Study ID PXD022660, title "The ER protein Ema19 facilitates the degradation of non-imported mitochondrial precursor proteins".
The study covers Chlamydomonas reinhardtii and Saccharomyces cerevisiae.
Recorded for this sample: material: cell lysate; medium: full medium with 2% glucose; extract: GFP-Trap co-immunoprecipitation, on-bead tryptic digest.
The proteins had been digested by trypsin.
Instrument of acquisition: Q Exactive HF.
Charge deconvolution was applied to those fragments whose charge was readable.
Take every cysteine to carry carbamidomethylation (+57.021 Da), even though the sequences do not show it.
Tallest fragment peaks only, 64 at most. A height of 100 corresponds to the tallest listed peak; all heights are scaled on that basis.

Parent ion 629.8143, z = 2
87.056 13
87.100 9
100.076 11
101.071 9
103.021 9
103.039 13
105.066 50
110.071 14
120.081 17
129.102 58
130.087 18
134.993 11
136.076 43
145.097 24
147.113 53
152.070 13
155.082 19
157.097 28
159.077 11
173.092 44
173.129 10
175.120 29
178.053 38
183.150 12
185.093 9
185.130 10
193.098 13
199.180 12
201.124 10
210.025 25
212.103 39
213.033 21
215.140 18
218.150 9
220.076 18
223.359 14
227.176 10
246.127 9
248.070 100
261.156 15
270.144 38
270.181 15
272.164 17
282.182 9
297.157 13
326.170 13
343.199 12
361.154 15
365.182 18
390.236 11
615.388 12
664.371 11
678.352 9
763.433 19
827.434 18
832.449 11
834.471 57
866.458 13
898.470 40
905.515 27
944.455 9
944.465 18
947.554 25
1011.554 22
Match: SCIAYM(+15.99)GTLVK
Estimated probability: 99%
Close rivals: none
PTMs: oxidation on M6; Molecular formula: C54H91N13O17S2; Theoretical neutral mass: 1257.6097 Da; Precursor error: +3.4 ppm; Share of listed intensity explained: 37%; Backbone bonds with an ion: 5 of 10; Protein match: Calcium-transporting ATPase 1 (PMR1, P13586); Position in protein: 235-245; Protein's organism: Saccharomyces cerevisiae; Stretches of unproven order: S1-C2, M6-V10
Matched peaks:
87.056 13 unassigned
87.100 9 unassigned
100.076 11 unassigned
101.071 9 unassigned
103.021 9 unassigned
103.039 13 unassigned
105.066 50 unassigned
110.071 14 unassigned
120.081 17 unassigned
129.102 58 y1-H2O
130.087 18 y1-NH3
134.993 11 unassigned
136.076 43 immonium Y
145.097 24 unassigned
147.113 53 y1
152.070 13 unassigned
155.082 19 unassigned
157.097 28 unassigned
159.077 11 unassigned
173.092 44 unassigned
173.129 10 unassigned
175.120 29 unassigned
178.053 38 unassigned
183.150 12 unassigned
185.093 9 unassigned
185.130 10 unassigned
193.098 13 unassigned
199.180 12 unassigned
201.124 10 unassigned
210.025 25 unassigned
212.103 39 unassigned
213.033 21 unassigned
215.140 18 unassigned
218.150 9 unassigned
220.076 18 a2
223.359 14 unassigned
227.176 10 unassigned
246.127 9 unassigned
248.070 100 b2
261.156 15 unassigned
270.144 38 unassigned
270.181 15 unassigned
272.164 17 unassigned
282.182 9 unassigned
297.157 13 unassigned
326.170 13 unassigned
343.199 12 unassigned
361.154 15 b3
365.182 18 unassigned
390.236 11 unassigned
615.388 12 unassigned
664.371 11 y6
678.352 9 unassigned
763.433 19 y7-CH4SO
827.434 18 y7
832.449 11 unassigned
834.471 57 y8-CH4SO
866.458 13 unassigned
898.470 40 y8
905.515 27 unassigned
944.455 9 unassigned
944.465 18 unassigned
947.554 25 y9-CH4SO
1011.554 22 y9